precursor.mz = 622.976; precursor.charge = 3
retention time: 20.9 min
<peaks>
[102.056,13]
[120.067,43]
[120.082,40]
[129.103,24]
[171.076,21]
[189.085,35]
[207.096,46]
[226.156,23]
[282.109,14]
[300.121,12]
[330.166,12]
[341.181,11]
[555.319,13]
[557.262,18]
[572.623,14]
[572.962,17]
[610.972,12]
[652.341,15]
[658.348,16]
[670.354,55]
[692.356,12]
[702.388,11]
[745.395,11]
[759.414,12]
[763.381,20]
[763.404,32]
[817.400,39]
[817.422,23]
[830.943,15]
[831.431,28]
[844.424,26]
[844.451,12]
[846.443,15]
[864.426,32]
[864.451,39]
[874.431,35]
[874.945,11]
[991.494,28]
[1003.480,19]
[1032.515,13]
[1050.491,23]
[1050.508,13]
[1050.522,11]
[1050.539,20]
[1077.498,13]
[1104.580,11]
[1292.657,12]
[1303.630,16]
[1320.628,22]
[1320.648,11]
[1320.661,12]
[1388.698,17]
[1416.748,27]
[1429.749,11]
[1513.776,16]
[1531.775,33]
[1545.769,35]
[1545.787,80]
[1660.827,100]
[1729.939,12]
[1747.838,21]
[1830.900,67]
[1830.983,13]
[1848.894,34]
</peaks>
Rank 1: DPKSELFGETARSIEST
ID confidence: 99%
PTMs: none
Chemical formula: C79H127N21O31
Explained intensity: 49%
Precursor neutral mass: 1865.906 Da
Fragment ions: y1-H2O = 102.056; y1 = 120.067; imm. F = 120.082; y2-H2O = 189.085; y2 = 207.096; PK internal = 226.156; SEL internal = 330.166; b3 = 341.181; PKSEL internal = 555.319; b5 = 557.262; b6-H2O = 652.341; b6 = 670.354; y6 = 692.356; PKSELF internal = 702.388; y7-H2O = 745.395; y7 = 763.404; b7 = 817.400; y8-H2O = 846.443; y8 = 864.451; b8 = 874.431; b9 = 1003.480; y10-H2O = 1032.515; y10 = 1050.508; y12-H2O = 1292.657; b14-H2O = 1513.776; b14 = 1531.775; b15 = 1660.827; b16 = 1747.838

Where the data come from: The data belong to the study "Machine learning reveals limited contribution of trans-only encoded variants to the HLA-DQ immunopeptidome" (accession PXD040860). Organism: Homo sapiens. The peptides were measured without protease digestion. Instrument of acquisition: TripleTOF 5600.